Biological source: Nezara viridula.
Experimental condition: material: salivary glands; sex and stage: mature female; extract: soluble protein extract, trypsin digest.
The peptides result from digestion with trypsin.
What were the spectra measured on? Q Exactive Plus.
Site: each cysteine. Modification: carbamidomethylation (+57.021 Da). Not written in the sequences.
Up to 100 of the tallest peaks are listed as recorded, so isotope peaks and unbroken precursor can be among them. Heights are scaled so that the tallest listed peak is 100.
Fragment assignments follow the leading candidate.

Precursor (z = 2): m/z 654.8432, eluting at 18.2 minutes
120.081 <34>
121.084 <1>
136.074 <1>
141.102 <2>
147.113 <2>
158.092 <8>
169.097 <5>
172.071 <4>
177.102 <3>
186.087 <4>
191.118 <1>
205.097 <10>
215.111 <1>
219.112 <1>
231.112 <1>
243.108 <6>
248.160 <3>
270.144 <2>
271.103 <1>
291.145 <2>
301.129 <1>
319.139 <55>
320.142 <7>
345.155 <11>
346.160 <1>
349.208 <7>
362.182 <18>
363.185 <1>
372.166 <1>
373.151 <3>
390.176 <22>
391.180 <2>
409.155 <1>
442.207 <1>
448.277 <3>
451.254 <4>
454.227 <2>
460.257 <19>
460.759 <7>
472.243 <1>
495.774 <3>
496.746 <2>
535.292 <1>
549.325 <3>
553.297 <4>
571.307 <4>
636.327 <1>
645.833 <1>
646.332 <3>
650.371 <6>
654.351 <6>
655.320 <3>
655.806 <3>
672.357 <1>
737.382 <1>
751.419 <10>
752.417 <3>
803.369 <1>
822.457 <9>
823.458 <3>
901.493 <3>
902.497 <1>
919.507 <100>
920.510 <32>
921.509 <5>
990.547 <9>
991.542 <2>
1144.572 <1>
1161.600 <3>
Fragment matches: y1+ at 147.113, y2+ at 248.160, y3+ at 349.208, y4+ at 448.277, y5+ at 549.325, y6+ at 650.371, y7+ at 751.419, y8+ at 822.457, y9+ at 919.507, y9++ at 460.257, y10+ at 990.547, y10++ at 495.774, y12+ at 1161.600, b2+ at 205.097, b3+ at 319.139, b4+ at 390.176, y9-H2O+ at 901.493, y9-H2O++ at 451.254, b3-H2O+ at 301.129, b4-H2O+ at 372.166, b4-NH3+ at 373.151, b12-H2O+ at 1144.572, a2+ at 177.102, a3+ at 291.145, a4+ at 362.182, p-H2O++ at 645.833, p-NH3++ at 646.332, AP-CO internal at 141.102, NA-CO internal at 158.092, AP internal at 169.097, GN internal at 172.071, NA internal at 186.087, GNA internal at 243.108, PAT internal at 270.144, PATTT internal at 472.243, PATTTV internal at 571.307, F immonium at 120.081, F immonium 13C at 121.084, b3+ 13C at 320.142, a4+ 13C at 363.185, b4+ 13C at 391.180, y9++ 13C at 460.759, y7+ 13C at 752.417, y8+ 13C at 823.458, y9-H2O+ 13C at 902.497, y9+ 13C at 920.510, y9+ 13C2 at 921.509, y10+ 13C at 991.542
Best candidate: FGNAPATTTVTTK
Posterior probability: 99%
Elemental formula: C57H93N15O20
Cleavages seen: 12 of 12
Source protein: SAP domain-containing protein (NEZAVI_LOCUS5107, A0A9P0EAL3)
Precursor neutral mass: 1307.672 Da
Order taken from the database: none